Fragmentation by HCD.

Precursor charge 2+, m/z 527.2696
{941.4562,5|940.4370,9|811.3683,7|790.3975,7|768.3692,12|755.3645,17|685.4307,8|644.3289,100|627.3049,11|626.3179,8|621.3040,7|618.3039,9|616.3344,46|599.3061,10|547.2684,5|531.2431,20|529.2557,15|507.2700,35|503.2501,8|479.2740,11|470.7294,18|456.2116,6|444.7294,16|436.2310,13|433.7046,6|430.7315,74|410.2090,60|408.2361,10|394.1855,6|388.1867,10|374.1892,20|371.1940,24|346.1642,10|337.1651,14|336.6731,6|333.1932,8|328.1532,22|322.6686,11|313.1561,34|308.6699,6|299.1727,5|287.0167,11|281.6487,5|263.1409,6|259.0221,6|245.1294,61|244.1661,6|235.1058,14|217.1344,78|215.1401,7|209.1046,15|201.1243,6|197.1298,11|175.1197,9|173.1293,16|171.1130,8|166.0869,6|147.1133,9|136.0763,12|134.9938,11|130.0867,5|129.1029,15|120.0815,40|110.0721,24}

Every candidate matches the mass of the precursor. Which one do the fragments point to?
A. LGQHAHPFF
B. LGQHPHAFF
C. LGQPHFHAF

Option A, LGQHAHPFF.

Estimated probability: 99%
Marked peaks:
110.0721  immonium H
120.0815  immonium F
166.0869  y_1
171.1130  b_2
209.1046  int. HA
217.1344  int. PF-CO
245.1294  int. PF
299.1727  b_3
313.1561  y_2
322.6686  b_6 2+
337.1651  int. QHA
346.1642  int. HAH
371.1940  b_7 2+
394.1855  int. GQHA
408.2361  a_4
410.2090  y_3
433.7046  y_7-NH3 2+
436.2310  b_4
444.7294  b_8 2+
470.7294  y_8 2+
479.2740  a_5
507.2700  b_5
529.2557  y_4-H2O
547.2684  y_4
616.3344  a_6
618.3039  y_5
626.3179  b_6-H2O
627.3049  b_6-NH3
644.3289  b_6
755.3645  y_6